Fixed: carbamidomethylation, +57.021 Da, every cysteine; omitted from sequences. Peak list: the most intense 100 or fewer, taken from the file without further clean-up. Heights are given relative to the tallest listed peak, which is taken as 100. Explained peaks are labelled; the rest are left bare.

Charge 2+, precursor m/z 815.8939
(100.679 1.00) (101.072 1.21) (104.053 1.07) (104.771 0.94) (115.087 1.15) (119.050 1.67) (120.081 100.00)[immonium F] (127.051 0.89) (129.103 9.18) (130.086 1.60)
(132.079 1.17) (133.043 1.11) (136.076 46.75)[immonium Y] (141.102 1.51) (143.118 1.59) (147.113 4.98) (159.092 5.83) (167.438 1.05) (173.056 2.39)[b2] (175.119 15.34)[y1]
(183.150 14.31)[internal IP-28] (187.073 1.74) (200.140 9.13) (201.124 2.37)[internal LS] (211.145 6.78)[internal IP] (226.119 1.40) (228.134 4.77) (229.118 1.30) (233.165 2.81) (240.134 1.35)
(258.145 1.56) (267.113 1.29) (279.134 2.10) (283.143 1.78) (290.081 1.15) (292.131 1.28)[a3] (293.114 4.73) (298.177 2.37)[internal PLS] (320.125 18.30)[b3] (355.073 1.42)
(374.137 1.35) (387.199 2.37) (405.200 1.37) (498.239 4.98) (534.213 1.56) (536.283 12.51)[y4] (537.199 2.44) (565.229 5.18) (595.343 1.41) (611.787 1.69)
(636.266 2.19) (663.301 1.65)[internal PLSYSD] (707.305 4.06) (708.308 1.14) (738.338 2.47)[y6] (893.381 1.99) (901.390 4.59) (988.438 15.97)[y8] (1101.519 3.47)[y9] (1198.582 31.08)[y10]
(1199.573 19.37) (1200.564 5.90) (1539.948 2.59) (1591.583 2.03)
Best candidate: GDFIPLSYSDVFDR (99%)
Precursor error: +3.5 ppm | Share of listed intensity explained: 67% | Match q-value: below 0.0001

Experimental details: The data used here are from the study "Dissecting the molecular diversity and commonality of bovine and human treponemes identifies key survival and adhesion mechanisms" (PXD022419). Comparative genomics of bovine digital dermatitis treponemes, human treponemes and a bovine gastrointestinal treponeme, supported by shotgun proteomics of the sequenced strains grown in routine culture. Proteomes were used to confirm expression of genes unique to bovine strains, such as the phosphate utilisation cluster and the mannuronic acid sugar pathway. Experimental condition: material: cell pellet. The proteins had been digested by trypsin. Acquisition instrument: Q Exactive.